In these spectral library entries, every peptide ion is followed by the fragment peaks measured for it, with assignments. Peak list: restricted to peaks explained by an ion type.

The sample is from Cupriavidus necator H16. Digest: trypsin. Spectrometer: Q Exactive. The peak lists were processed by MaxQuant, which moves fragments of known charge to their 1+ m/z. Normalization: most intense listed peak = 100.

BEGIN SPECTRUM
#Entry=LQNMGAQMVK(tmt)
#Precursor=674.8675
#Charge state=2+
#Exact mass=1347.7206
m/z	rel. int.	Ion
376.277	100	y1
230.171	72	tag ion
475.346	66	y2
242.151	60	b2
606.386	59	y3
862.504	59	y6
356.194	37	b3
734.446	31	y4
246.092	30	internal-NM
805.483	20	y5
1107.589	18	y8
225.125	18	b2-NH3
993.545	17	y7
717.419	17	y4-NH3
101.072	15	imm Q
243.110	15	internal-QN
303.114	15	internal-NMG
339.168	11	b3-NH3
257.126	11	internal-GAQ
218.097	10	internal-NM-CO
374.151	10	internal-QNM
104.054	9	imm M
359.177	6	internal-QMV
845.479	5	y6-NH3
430.212	4	internal-AQMV
1090.563	4	y8-NH3
214.155	4	a2
161.075	4	internal-MG-CO
200.104	3	internal-AQ
189.070	3	internal-MG
487.239	3	b4
716.438	3	y4-H2O
END SPECTRUM
Confidence: 99%